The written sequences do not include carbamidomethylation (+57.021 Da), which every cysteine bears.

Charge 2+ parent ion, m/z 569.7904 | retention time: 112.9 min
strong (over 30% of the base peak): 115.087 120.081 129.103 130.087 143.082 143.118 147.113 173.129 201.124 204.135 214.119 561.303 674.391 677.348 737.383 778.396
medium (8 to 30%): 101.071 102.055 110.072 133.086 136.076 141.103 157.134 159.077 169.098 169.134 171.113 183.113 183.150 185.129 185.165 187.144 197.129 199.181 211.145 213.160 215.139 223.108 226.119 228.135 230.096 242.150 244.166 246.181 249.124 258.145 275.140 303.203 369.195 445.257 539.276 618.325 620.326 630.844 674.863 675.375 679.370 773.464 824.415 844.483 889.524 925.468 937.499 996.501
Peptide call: (carb)-VAFTGSTEVGK (0.99)
PTMs: carbamylation on the N-terminus; Theoretical neutral mass: 1137.5666 Da; Precursor error: -0.3 ppm; Cleavages seen: 8 of 10; Source protein: Aldehyde dehydrogenase 1A1 (ALDH1A1, P00352); Taxon: Homo sapiens; Residues the ladder does not order: S6-E8
Fragment assignments: imm(E) 102.06, a1 115.09, imm(F) 120.08, y1-H2O 129.10, y1-NH3 130.09, b1 143.08, y1 147.11, y2 204.14, b2 214.12, y5-H2O²⁺ 258.15, y3 303.20, y6 620.33, y7 677.35, y8 778.40, y9 925.47, y10 996.50

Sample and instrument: The sample originates from Homo sapiens. Recorded for this sample: method: Q Exactive, LC-MS/MS. Digestion: trypsin. Fragment ions were generated by HCD.